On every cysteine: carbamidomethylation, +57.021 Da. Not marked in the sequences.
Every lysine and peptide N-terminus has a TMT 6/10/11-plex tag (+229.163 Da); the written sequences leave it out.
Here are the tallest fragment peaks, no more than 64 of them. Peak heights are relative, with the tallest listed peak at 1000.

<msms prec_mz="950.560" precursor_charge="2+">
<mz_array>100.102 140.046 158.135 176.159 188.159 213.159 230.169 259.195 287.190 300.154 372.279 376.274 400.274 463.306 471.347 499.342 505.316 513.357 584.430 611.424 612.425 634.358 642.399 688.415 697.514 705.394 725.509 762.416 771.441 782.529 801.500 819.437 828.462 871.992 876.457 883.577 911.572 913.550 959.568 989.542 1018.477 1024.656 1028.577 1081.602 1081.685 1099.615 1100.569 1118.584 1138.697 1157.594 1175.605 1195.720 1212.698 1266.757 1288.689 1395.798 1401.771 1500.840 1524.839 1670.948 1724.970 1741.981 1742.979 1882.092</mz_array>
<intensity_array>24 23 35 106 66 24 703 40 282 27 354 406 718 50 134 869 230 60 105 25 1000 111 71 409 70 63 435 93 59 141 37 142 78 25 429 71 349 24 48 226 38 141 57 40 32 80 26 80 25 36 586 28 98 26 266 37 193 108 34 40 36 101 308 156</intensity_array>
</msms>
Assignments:
| m/z | ion |
|---|---|
| 376.274 | y(1)+ |
| 505.316 | y(2)+ |
| 634.358 | y(3)+ |
| 705.394 | y(4)+ |
| 762.416 | y(5)+ |
| 819.437 | y(6)+ |
| 876.457 | y(7)+ |
| 989.542 | y(8)+ |
| 1118.584 | y(9)+ |
| 1175.605 | y(10)+ |
| 1288.689 | y(11)+ |
| 1401.771 | y(12)+ |
| 1500.840 | y(13)+ |
| 287.190 | b(1)+ |
| 400.274 | b(2)+ |
| 499.342 | b(3)+ |
| 612.425 | b(4)+ |
| 725.509 | b(5)+ |
| 782.529 | b(6)+ |
| 911.572 | b(7)+ |
| 1024.656 | b(8)+ |
| 1081.685 | b(9)+ |
| 1138.697 | b(10)+ |
| 1195.720 | b(11)+ |
| 1266.757 | b(12)+ |
| 1395.798 | b(13)+ |
| 1524.839 | b(14)+ |
| 1100.569 | y(9)-H2O+ |
| 1157.594 | y(10)-H2O+ |
| 259.195 | a(1)+ |
| 372.279 | a(2)+ |
| 471.347 | a(3)+ |
| 584.430 | a(4)+ |
| 697.514 | a(5)+ |
| 883.577 | a(7)+ |
| 213.159 | internal IV |
| 300.154 | internal IGE |
| 230.169 | cleaved tag |
Call: GIVLIGEIGGGAEEK
Estimated probability: 0.99
Modifications: only the fixed ones | Elemental formula: C79[13C]8H148N18[15N]2O26 | Share of listed intensity explained: 80% | Backbone bonds with an ion: 14 of 14 | Protein: Succinate--CoA ligase [ADP/GDP-forming] subunit alpha, mitochondrial (NEMVEDRAFT_v1g246109, A7SLY9) | Protein's organism: Nematostella vectensis | Precursor neutral mass: 1899.105 Da

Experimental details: Material from Nematostella vectensis was analysed. The sample: material: decellularized mesoglea (extracellular matrix). The protease here was trypsin. The mass spectrometer was Q Exactive.